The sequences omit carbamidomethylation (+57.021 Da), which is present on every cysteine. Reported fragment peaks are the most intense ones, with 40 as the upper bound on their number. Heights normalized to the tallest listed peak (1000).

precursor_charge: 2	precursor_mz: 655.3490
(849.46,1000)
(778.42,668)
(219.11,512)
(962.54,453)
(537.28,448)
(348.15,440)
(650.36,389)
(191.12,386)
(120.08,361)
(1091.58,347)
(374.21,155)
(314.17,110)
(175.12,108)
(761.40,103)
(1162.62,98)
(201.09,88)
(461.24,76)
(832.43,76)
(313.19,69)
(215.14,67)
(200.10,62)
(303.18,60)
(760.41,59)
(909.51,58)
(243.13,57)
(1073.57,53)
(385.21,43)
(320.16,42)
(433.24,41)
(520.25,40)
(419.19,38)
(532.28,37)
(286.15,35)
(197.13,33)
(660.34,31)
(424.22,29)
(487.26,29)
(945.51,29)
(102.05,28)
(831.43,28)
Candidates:
#1 FAELAQIYAQR [99%]
Mods: none
Formula: C60H92N16O17
Backbone bonds with an ion: 10 of 10
Measured neutral mass: 1308.683 Da
Stretches of unproven order: none
Identified fragments: 175.12 y1+, 303.18 y2+, 374.21 y3+, 537.28 y4+, 650.36 y5+, 778.42 y6+, 849.46 y7+, 962.54 y8+, 1091.58 y9+, 1162.62 y10+, 219.11 b2+, 348.15 b3+, 461.24 b4+, 532.28 b5+, 660.34 b6+, 286.15 y2-NH3+, 520.25 y4-NH3+, 761.40 y6-NH3+, 832.43 y7-NH3+, 945.51 y8-NH3+, 1073.57 y9-H2O+, 191.12 a2+, 320.16 a3+, 433.24 a4+, 200.10 int AQ, 201.09 int AE, 215.14 int EL-CO, 243.13 int EL, 313.19 int LAQ, 314.17 int AEL, 385.21 int AELA, 102.05 E immonium, 120.08 F immonium

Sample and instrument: Cell lysates digested, peptides fractionated into many fractions (possibly stable isotope labelled), analysed by LC-MS/MS on an Orbitrap Fusion Lumos; reanalysed with MaxQuant. Sample details: material: cells. The digestion used trypsin. Instrument = Orbitrap Fusion Lumos.